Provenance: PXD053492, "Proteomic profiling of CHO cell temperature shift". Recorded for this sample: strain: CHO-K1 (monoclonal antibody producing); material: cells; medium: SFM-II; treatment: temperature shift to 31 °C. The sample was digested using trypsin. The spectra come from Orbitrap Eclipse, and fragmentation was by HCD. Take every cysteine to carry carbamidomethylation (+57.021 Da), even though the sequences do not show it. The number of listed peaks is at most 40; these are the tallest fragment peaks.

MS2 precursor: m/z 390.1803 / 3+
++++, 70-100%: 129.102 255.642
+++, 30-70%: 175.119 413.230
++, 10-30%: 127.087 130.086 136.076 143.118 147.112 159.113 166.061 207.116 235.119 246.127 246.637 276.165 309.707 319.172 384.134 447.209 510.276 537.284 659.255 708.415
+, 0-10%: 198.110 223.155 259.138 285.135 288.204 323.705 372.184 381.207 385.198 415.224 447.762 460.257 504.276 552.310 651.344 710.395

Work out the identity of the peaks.
175.119 → y1
276.165 → y2
413.230 → y3
207.116 → y3 2+
510.276 → y4
255.642 → y4 2+
447.209 → y7 2+
659.255 → b6
259.138 → y2-NH3
198.110 → y3-H2O 2+
246.637 → y4-H2O 2+
235.119 → int. PH
285.135 → int. FH
384.134 → int. HMD

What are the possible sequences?
AGFHMDPHTR, firm, 99%

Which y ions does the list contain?
y1, y2, y3, y4 and y7.

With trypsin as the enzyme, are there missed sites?
Missed cleavages: none.

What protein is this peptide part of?
Low-density lipoprotein receptor (LDLR, P35950), residues 382 to 391 (not unique: other genes encoding it, 2).